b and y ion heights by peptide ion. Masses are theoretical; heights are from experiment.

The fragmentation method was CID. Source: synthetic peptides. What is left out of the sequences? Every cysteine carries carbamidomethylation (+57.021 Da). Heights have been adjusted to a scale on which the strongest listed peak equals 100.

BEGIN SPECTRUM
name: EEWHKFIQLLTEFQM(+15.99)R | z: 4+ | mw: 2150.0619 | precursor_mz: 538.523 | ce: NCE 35
        mz         RA        Ion
  225.6101          4      y3^2+
  299.1443         23      y4^2+
  322.1544         16         y2
  355.6665          2      b5^2+
  363.6656          5      y5^2+
  404.5451          4      b9^3+
  414.1895         16      y6^2+
  442.2398         21     b10^3+
  450.2129         42         y3
  470.7315         14      y7^2+
  475.9224         18     b11^3+
  518.9365         23     b12^3+
  523.9534          4     y12^3+
  567.9594          5     b13^3+
  597.2814         42         y4
  606.3140         11      b9^2+
  647.8448          2     y10^2+
  659.6573          7     b15^3+
  662.8561         30     b10^2+
  713.3799          9     b11^2+
  726.3239          9         y5
  777.9012        100     b12^2+
  827.3716         12         y6
  851.4354          7     b13^2+
END SPECTRUM

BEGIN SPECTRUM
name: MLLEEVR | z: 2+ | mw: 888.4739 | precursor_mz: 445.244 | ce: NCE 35
        mz         RA        Ion
  175.1190          2         y1
  245.1318         41         b2
  274.1874          2         y2
  323.1819          6      y5^2+
  358.2159         11         b3
  379.7240          2      y6^2+
  403.2299          8         y3
  487.2585          3         b4
  532.2725         27         y4
  616.3011          1         b5
  645.3566        100         y5
  715.3695          1         b6
  758.4407         11         y6
END SPECTRUM

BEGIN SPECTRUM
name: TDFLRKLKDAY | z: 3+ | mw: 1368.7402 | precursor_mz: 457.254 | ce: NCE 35
        mz         RA        Ion
  182.0812         10         y1
  217.0819         12         b2
  253.1183          2         y2
  364.1503          2         b3
  437.7609          3      b7^2+
  447.2638          6      y7^2+
  496.2402          5         y4
  501.8084          2      b8^2+
  503.8058         13      y8^2+
  559.3218          4      b9^2+
  577.3400        100      y9^2+
  594.8404         15     b10^2+
  609.3243          3         y5
  634.8535         26     y10^2+
END SPECTRUM

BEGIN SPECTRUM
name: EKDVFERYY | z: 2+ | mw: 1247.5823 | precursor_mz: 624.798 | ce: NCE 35
        mz         RA        Ion
  182.0812          1         y1
  258.1448          6         b2
  345.1445          8         y2
  373.1718          9         b3
  472.2402          7         b4
  501.2456         30         y3
  534.2615         19      b8^2+
  560.2771         29      y8^2+
  630.2882         24         y4
  748.3512          3         b6
  777.3566        100         y5
  876.4250         30         y6
  904.4523          6         b7
  991.4520         61         y7
 1067.5156          3         b8
END SPECTRUM

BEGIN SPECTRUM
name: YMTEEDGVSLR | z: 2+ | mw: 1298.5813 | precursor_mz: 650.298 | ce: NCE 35
        mz         RA        Ion
  288.2030          3         y2
  295.1111         18         b2
  375.2350         35         y3
  388.2009          2      y7^2+
  396.1588          7         b3
  474.3035          4         y4
  503.2460         11      y9^2+
  525.2014          5         b4
  531.3250         26         y5
  568.7662          7     y10^2+
  646.3519          1         y6
  769.2709          8         b6
  775.3945         22         y7
  826.2924          2         b7
  904.4371         19         y8
  925.3608         17         b8
 1005.4847        100         y9
 1012.3928          2         b9
 1125.4768          3        b10
 1136.5253          2        y10
END SPECTRUM

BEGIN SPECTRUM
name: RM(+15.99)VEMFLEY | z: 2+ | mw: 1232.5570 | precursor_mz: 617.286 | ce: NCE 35
        mz         RA        Ion
  182.0812          4         y1
  311.1237          7         y2
  403.2122          2         b3
  405.6855          3      b6^2+
  424.2078          5         y3
  462.2275         23      b7^2+
  526.7488        100      b8^2+
  532.2548          4         b4
  571.2762          6         y4
  663.2953         10         b5
  702.3167          2         y5
  810.3637         18         b6
  923.4478         38         b7
 1052.4904         21         b8
END SPECTRUM

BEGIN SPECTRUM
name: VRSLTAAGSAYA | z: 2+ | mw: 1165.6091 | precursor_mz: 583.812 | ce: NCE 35
        mz         RA        Ion
  253.1183         31         y2
  256.1768          2         b2
  324.1554          5         y3
  378.7218          7      b8^2+
  411.1874          4         y4
  422.2378          5      b9^2+
  456.2929          7         b4
  457.7563         22     b10^2+
  468.2089         14         y5
  534.2776          1     y11^2+
  539.2460         91         y6
  557.3406         12         b5
  610.2831          6         y7
  628.3777         19         b6
  699.4148         31         b7
  711.3308          5         y8
  756.4363         12         b8
  843.4683         20         b9
  911.4469          2        y10
  914.5054        100        b10
END SPECTRUM

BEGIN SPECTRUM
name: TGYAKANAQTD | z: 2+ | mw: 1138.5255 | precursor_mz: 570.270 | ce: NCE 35
        mz         RA        Ion
  235.0925         39         y2
  322.1397         15         b3
  363.1510          7         y3
  393.1768         12         b4
  434.1881         11         y4
  453.2274         23      b9^2+
  491.2354         17      y9^2+
  503.7513        100     b10^2+
  519.7462          4     y10^2+
  521.2719         11         b5
  548.2311         14         y5
  592.3090          8         b6
  619.2682          7         y6
  706.3519         24         b7
  747.3632         21         y7
  777.3890         23         b8
  818.4003         29         y8
  905.4476         94         b9
  981.4636          9         y9
END SPECTRUM